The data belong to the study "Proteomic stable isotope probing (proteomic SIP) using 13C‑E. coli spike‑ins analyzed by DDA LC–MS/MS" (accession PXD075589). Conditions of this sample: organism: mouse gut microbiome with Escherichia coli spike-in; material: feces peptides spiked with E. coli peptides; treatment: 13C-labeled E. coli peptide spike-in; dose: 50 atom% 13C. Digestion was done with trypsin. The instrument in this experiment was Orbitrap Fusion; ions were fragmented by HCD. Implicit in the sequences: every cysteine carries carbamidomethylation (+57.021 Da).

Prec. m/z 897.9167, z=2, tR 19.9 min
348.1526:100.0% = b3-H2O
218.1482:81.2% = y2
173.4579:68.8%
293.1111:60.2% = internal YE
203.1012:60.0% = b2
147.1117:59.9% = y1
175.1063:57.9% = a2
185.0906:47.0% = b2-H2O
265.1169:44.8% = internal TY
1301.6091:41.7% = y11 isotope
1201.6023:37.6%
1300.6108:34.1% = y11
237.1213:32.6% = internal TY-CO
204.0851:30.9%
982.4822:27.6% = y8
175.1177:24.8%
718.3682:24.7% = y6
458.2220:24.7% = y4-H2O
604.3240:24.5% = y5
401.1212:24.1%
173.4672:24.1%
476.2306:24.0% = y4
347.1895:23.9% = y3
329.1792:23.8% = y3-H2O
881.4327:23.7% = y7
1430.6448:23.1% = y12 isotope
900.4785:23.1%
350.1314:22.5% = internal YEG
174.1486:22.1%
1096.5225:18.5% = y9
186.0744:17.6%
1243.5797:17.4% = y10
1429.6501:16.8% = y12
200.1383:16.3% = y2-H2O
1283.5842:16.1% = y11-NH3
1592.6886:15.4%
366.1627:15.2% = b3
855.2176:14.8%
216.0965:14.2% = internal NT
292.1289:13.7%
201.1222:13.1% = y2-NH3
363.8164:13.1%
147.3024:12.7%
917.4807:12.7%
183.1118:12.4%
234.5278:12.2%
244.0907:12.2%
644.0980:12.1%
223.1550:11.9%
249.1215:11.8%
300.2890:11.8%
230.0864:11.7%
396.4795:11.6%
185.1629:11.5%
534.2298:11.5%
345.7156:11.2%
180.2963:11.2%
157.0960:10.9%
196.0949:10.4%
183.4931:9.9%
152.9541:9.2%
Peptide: TTYEGFNTYNKEEAK
Match confidence: 0.99
Mods: none | Precursor error: +4.5 ppm | Bond coverage: 13 of 14 | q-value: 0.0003 | Observed mass: 1793.819 Da